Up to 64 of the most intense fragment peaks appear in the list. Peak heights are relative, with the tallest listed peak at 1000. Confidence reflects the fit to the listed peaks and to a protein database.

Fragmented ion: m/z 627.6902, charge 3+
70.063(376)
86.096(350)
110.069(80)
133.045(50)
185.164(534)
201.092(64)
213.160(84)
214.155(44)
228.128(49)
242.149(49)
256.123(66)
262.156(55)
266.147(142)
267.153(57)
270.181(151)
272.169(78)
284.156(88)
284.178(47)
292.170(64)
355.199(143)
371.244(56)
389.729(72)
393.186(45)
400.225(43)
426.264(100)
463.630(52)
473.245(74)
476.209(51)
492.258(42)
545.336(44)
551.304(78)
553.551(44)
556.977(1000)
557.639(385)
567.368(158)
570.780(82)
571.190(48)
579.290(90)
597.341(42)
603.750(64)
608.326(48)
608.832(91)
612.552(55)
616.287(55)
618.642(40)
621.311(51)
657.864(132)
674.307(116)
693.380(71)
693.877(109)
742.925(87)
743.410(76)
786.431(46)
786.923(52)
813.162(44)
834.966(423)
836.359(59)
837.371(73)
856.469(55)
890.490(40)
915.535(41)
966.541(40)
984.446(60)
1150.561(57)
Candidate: LVPSVAVQTAHPNPVVPR, highly likely, 90%
Molecular formula: C85H141N25O23 | Precursor error: -7.7 ppm | Explained intensity: 57% | Bonds covered: 9 of 17 | Protein match: AT hook motif-containing protein (L484_017834, W9QQE9)
Explained peaks: 556.977: y(16)³⁺ | 185.164: a(2) | 834.966: y(16)²⁺ | 70.063: imm P | 86.096: imm L/I | 567.368: y(5) | 270.181: internal VAV | 355.199: internal PSVA | 657.864: b(13)²⁺ | 693.877: y(13)²⁺ iso1 | 742.925: y(14)²⁺ | 213.160: b(2) | 110.069: imm H | 272.169: y(2) | 389.729: y(7)²⁺ | 693.380: y(13)²⁺ | 371.244: y(3) | 608.326: y(11)²⁺ | 786.431: y(15)²⁺

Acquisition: In terms of species, the sample is from Morus alba. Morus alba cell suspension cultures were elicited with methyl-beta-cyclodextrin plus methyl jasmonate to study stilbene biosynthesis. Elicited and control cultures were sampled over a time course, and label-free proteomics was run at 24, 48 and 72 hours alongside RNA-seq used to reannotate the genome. Recorded for this sample: material: suspension culture cells; extract: total protein, phenol extraction, tryptic digest. Proteins were cut into peptides with trypsin. Acquired on 6550 iFunnel Q-TOF LC/MS with CID.